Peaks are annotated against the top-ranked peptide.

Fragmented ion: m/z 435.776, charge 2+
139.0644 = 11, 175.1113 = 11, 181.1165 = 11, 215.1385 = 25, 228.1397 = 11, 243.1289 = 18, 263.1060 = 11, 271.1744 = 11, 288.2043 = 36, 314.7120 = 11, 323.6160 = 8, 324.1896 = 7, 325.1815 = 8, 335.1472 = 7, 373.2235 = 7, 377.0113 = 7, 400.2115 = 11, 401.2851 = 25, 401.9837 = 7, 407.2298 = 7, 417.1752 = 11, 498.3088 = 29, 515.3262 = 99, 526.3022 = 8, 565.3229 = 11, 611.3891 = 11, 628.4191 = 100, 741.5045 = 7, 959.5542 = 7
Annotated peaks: a2 at 215.1385, y2-NH3 at 271.1744, y2 at 288.2043, y5++ at 314.7120, y3 at 401.2851, y4-NH3 at 498.3088, y4 at 515.3262, y5-NH3 at 611.3891, y5 at 628.4191, y6 at 741.5045
First choice: ELLNLLR
Reliability: 75%
Also possible: EILNLLR (25%)
Mass alone cannot separate the I and L versions.
Observed mass: 869.537 Da

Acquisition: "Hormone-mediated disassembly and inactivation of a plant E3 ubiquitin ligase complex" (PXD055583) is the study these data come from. Sample from Arabidopsis thaliana. The proteins underwent trypsin digestion. Source instrument: TripleTOF 5600.